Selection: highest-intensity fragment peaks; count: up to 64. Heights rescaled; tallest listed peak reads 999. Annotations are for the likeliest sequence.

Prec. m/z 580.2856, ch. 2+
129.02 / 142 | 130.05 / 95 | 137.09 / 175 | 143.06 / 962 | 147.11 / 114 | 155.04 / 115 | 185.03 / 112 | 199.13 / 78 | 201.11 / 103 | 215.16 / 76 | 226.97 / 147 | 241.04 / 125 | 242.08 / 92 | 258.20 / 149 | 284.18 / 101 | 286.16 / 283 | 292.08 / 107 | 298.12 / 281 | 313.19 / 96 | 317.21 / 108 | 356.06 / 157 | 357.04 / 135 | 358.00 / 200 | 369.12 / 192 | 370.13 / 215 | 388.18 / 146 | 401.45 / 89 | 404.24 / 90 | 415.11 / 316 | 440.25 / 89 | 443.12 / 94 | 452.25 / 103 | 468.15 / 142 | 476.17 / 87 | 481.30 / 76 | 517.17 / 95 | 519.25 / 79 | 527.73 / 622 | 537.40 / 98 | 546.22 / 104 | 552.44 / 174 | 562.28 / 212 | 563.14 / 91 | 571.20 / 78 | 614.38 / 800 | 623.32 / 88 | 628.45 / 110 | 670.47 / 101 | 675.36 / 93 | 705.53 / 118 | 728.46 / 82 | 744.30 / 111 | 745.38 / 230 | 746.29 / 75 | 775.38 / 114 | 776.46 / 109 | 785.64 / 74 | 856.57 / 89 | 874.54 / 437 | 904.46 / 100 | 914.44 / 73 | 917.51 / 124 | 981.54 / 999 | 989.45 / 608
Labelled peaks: 147.11 -> y1; 317.21 -> y3; 388.18 -> y4; 517.17 -> y5; 614.38 -> y6; 745.38 -> y7; 874.54 -> y8; 989.45 -> y9; 286.16 -> b2; 415.11 -> b3; 546.22 -> b4; 914.44 -> b8; 129.02 -> y1-H2O; 143.06 -> a1; 258.20 -> a2; 744.30 -> a6; 571.20 -> p-H2O++; 746.29 -> y7 M+1
Peptide: (cam)-IDEMPEAAVK
Match confidence: very likely
Chemical formula: C49H82N12O18S; Mass error: -2.1 ppm; Matched intensity: 41%; Bond coverage: 9 of 9; Protein match: Hepatoma-derived growth factor (HDGF, P51858); Position in protein: 30-39; Protein's organism: Homo sapiens; Observed mass: 1158.557 Da; Order not shown by the fragments: none

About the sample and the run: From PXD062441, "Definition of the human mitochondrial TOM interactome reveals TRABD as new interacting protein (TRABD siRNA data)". Derived from Homo sapiens. Sample details: strain: HEK293 Flp-In T-REx; material: whole cell lysate; medium: SILAC DMEM high glucose with 10% dialyzed FBS; time: 72 h after siRNA transfection; silac mix: TRABD siRNA versus non-targeting siRNA. Protease used: trypsin. Setup: Orbitrap Ascend, HCD. Low-resolution MS/MS; allow 0.5 m/z on fragment masses.